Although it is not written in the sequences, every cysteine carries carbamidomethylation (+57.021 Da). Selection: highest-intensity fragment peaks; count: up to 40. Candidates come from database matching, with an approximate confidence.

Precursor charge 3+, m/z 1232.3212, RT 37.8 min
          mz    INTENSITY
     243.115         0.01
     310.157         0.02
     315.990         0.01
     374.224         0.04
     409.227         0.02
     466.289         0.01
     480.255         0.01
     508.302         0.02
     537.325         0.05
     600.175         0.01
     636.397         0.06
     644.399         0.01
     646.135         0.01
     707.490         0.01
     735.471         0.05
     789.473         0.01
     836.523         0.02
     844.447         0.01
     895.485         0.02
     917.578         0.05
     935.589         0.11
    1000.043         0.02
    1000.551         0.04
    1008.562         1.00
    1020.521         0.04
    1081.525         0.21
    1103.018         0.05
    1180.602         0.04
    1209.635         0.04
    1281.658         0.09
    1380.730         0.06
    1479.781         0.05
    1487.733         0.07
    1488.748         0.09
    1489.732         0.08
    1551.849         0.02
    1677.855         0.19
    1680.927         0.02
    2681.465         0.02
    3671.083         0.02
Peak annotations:
- y9, 1081.53
- y13, 1479.78
- y15++ +HA, 844.45
- y18-NH3++, 1000.04
- b9-H2O, 1000.55
- b16-H2O++, 895.49
Peptide: VLTKM[+15.9949]KETAEAYLGKKVTHAVVTVPAYFNDAQR, probability 60%

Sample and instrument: The analysed material came from Homo sapiens. These are HCD spectra.